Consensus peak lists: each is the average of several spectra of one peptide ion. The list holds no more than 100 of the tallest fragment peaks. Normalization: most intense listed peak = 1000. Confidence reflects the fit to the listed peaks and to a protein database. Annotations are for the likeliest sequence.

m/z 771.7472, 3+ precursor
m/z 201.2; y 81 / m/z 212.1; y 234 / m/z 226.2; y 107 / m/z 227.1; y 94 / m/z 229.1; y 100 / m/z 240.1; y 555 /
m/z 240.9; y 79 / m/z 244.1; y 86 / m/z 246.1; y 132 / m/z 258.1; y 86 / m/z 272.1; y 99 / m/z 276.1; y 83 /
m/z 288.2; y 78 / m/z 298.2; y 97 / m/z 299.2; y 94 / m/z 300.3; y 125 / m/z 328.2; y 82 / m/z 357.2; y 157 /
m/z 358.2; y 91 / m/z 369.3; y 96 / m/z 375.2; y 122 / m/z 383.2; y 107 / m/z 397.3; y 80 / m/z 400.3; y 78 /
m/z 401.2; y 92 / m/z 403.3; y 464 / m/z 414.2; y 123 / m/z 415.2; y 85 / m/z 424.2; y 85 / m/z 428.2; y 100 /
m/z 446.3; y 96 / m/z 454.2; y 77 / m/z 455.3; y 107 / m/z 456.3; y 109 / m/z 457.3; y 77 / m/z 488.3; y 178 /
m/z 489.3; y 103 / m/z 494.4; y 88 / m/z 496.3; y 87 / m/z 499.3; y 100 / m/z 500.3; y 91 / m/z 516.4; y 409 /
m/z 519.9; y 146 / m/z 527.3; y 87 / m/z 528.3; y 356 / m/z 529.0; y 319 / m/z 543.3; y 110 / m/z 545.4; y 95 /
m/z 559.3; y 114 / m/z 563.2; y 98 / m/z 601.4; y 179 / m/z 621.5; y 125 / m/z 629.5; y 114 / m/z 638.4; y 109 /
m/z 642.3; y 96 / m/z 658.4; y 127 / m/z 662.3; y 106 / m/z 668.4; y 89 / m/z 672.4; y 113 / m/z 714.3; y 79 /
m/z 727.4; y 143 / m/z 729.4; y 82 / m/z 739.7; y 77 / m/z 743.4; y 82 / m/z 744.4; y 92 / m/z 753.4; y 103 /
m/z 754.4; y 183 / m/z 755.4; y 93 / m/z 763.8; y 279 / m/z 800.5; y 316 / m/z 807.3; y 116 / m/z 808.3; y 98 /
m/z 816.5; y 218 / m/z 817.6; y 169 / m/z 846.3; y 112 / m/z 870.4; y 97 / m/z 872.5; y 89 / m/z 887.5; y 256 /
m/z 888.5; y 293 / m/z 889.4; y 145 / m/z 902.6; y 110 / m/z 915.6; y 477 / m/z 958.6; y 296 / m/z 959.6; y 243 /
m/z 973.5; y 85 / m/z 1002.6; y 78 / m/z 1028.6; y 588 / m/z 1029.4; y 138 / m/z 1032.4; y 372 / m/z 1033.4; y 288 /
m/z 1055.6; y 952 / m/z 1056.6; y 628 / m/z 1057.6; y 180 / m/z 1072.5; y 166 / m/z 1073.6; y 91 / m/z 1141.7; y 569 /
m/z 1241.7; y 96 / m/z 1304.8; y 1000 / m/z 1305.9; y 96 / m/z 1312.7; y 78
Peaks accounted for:
* 288.2 = y2
* 328.2 = b3
* 357.2 = a4
* 401.2 = y3
* 488.3 = y4
* 496.3 = b5-H2O
* 528.3 = y10++
* 601.4 = y5
* 621.5 = y11++
* 714.3 = b13++
* 729.4 = y6
* 816.5 = y7
* 870.4 = b8-H2O or y8-NH3
* 887.5 = y8
* 888.5 = b8
* 889.4 = b8 isotope
* 958.6 = y9
* 973.5 = a9
* 1055.6 = y10
* 1056.6 = y10 isotope
* 1072.5 = b10
* 1073.6 = b10 isotope
* 1241.7 = y11
* 1312.7 = y12
Suggested sequence: LLTGEC[+57.0215]DVLAWPAASQLSILR (very strong)
Modified residues: carbamidomethylation on C6; Chemical formula: C103H169N27O31S; Backbone bonds with an ion: 13 of 20; Order not shown by the fragments: L1-T3, G4-V8, L20-R21

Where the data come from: Origin (species): Escherichia coli. The experiment used HCD for fragmentation. The fragment scans are low resolution (about ±0.5 m/z).